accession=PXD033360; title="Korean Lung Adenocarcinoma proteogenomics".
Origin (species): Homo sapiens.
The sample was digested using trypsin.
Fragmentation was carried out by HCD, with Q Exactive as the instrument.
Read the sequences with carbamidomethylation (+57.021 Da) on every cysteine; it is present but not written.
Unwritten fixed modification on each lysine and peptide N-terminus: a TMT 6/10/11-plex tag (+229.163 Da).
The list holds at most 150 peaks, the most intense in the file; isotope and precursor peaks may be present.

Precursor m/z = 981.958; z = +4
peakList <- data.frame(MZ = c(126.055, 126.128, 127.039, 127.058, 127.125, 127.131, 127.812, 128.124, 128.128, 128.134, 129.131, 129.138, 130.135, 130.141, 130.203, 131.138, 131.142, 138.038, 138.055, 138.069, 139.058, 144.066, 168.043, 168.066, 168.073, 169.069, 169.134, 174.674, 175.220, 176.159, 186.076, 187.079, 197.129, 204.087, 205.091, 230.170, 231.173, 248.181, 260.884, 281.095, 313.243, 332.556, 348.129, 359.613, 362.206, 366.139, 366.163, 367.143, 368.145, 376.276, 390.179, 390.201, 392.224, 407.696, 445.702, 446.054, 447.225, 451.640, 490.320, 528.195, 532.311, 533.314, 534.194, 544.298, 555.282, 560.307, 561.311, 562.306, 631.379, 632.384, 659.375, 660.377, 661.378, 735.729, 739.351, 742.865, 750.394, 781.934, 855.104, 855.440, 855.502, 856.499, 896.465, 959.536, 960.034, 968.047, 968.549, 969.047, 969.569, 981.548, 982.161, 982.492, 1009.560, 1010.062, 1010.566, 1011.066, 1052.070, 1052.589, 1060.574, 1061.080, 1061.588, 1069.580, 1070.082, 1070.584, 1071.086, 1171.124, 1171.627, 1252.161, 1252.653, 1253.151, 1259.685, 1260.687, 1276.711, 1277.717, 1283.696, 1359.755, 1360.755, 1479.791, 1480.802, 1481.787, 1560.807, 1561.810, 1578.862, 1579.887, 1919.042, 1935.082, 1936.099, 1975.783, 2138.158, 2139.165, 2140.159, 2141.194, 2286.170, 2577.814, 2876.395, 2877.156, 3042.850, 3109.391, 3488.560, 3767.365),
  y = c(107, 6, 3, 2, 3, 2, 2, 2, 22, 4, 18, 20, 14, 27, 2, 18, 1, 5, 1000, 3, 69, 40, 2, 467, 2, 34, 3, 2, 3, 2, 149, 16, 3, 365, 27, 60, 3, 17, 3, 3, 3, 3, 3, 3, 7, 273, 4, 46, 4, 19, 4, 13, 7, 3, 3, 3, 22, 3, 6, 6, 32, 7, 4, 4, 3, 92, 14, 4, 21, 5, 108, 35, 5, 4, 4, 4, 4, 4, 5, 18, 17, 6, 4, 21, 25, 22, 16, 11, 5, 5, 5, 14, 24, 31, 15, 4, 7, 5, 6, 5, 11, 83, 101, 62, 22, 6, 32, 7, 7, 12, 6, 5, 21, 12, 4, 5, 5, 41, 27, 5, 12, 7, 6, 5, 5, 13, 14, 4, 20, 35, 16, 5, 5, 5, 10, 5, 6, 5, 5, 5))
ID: CGLVPVLAENYN(+1987.71)K picked at isotope +2, probability 0.90
Mods: an N-glycan of composition HexNAc5Hex6 on N12
Formula: C157[13C]8H270N24[15N]2O79S
Intensity explained: 83%
Bond coverage: 6 of 12
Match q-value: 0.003
Species: Homo sapiens
Observed mass: 3923.803 Da (M+2 peak)
Residues whose order the peaks leave open: P5-V6, L7-N12
Fragment ions: y1 = 376.28, y9 = 1276.71, b1 = 390.20, b2 = 447.23, b3 = 560.31, b4 = 659.38, b6 = 855.50, a3 = 532.31, a4 = 631.38, HexNAc fragment oxonium = 138.06, HexNAc fragment oxonium = 144.07, HexNAc-2H2O oxonium = 168.07, HexNAc-H2O oxonium = 186.08, HexNAc oxonium = 204.09, HexHexNAc oxonium = 366.14, Y0^2 = 968.05, Y1^2 = 1069.58, Y0 = 1935.08, Y1 = 2138.16, int. VP-CO = 169.13, int. VP = 197.13, intact tag = 230.17, tag reporter = 126.13, tag reporter = 127.13, tag reporter = 127.13, tag reporter = 128.12, tag reporter = 128.13, tag reporter = 128.13, tag reporter = 129.13, tag reporter = 129.14, tag reporter = 130.14, tag reporter = 130.14, tag reporter = 131.14, tag reporter = 131.14, HexNAc fragment oxonium isotope = 139.06, HexNAc-2H2O oxonium isotope = 169.07, HexNAc-H2O oxonium isotope = 187.08, HexNAc oxonium isotope = 205.09, intact tag isotope = 231.17, HexHexNAc oxonium isotope = 367.14, HexHexNAc oxonium 2nd isotope = 368.15, a3 isotope = 533.31, b3 isotope = 561.31, a4 isotope = 632.38, b4 isotope = 660.38, b4 2nd isotope = 661.38, b6 isotope = 856.50, Y0^2 isotope = 968.55, Y0^2 2nd isotope = 969.05, Y1^2 isotope = 1070.08, Y1^2 2nd isotope = 1070.58, Y1^2 3rd isotope = 1071.09, y9 isotope = 1277.72, Y0 isotope = 1936.10, Y1 isotope = 2139.17, Y1 2nd isotope = 2140.16